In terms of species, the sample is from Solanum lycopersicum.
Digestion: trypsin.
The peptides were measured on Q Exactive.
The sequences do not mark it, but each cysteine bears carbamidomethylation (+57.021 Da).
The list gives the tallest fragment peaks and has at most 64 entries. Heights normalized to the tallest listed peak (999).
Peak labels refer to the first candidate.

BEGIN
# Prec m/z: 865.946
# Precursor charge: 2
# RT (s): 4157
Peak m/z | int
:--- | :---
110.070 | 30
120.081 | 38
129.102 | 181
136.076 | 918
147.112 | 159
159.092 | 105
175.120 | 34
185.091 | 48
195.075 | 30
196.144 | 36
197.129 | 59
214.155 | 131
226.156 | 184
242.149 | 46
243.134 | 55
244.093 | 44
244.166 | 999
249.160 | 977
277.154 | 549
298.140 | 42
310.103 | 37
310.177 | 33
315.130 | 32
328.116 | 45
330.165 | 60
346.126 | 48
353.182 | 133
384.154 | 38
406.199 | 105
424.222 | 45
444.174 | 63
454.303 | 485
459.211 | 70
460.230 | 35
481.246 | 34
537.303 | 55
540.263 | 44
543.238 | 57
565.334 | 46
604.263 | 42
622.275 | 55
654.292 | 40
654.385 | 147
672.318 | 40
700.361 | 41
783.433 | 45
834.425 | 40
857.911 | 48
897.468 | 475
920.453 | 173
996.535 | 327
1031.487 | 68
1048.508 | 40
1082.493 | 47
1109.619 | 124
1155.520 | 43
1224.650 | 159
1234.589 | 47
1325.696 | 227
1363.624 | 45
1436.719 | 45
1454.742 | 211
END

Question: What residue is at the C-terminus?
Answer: The residue is lysine (K).

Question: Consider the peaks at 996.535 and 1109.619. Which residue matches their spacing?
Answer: They sit 113.084 apart, and that matches leucine or isoleucine (L/I) (residue mass 113.084).

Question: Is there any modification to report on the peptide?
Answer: No, there is none to report.

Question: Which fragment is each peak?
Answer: y1 +K = 147.112, y2 +P = 244.166, y4 +PI = 454.303, y6 +AE = 654.385, y7 +E = 783.433, y8 +N = 897.468, y9 +V = 996.535, y10 +L = 1109.619, y11 +D = 1224.650, y12 +T = 1325.696, y13 +E = 1454.742, b2 +YL = 277.154, b3 +E = 406.199, b5 +TD = 622.275, b7 +LV = 834.425, y1-H2O = 129.102, y2-H2O = 226.156, y5-H2O = 565.334, y13-H2O = 1436.719, b5-H2O = 604.263, a2 = 249.160, internal-LE = 243.134, internal-NE = 244.093, internal-AEP = 298.140, internal-NEA = 315.130, internal-ETD-H2O = 328.116, internal-TDL = 330.165, internal-ETD = 346.126, internal-NEAE = 444.174, internal-LETD = 459.211, immonium Y = 136.076

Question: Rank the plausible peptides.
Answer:
#1 YLETDLVNEAEPIPK	99%

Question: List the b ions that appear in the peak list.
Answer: b2, b3, b5 and b7.

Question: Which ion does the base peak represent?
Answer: m/z 244.166 corresponds to y2, i.e. the last 2 residues (PK), charge 1+.

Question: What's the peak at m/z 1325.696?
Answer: m/z 1325.696 is labelled y12, which refers to the last 12 residues (TDLVNEAEPIPK), charge 1+.

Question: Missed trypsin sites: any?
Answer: None were missed.